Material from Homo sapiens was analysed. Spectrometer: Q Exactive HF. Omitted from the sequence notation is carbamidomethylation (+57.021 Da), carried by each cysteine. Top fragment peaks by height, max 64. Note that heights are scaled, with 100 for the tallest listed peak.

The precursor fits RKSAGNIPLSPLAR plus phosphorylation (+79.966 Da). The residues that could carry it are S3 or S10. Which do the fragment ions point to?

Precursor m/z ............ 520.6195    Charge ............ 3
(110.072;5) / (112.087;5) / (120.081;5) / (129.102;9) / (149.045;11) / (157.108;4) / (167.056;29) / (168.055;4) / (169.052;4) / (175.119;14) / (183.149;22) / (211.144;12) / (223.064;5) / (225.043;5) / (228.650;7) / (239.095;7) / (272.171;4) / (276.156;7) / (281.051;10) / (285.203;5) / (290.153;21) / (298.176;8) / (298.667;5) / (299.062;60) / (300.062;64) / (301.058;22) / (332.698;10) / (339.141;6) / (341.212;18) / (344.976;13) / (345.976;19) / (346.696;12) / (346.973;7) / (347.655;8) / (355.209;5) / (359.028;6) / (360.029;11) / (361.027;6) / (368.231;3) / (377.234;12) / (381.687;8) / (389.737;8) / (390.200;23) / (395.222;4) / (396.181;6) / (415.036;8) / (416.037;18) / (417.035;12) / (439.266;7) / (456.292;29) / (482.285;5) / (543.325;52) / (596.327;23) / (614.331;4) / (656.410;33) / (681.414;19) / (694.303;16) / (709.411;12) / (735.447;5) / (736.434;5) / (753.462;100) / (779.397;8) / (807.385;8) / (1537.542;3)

The peptide is RKS[+79.9663]AGNIPLSPLAR; the site is S3. Ion evidence (y(5) at 543.325, y(6) at 656.410 and y(7) at 753.462) fits S3, not S10.

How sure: 99%
Explained peaks:
- immonium R-NH3, 112.087
- y(1)-H2O, 157.108
- y(1), 175.119
- internal-IP-CO, 183.149
- internal-IP, 211.144
- y(4)++, 228.650
- b(2), 285.203
- internal-PLS, 298.176
- b(6)-H3PO4++, 298.667
- b(6)-NH3++, 339.141
- b(6)++, 347.655
- b(7)-H3PO4++, 355.209
- y(7)-H2O++, 368.231
- y(7)++, 377.234
- y(4)-NH3, 439.266
- y(4), 456.292
- b(5)-H3PO4, 482.285
- y(5), 543.325
- b(6)-H3PO4, 596.327
- y(6), 656.410
- b(6), 694.303
- b(7)-H3PO4, 709.411
- y(7)-H2O, 735.447
- y(7)-NH3, 736.434
- y(7), 753.462
- a(7), 779.397
- b(7), 807.385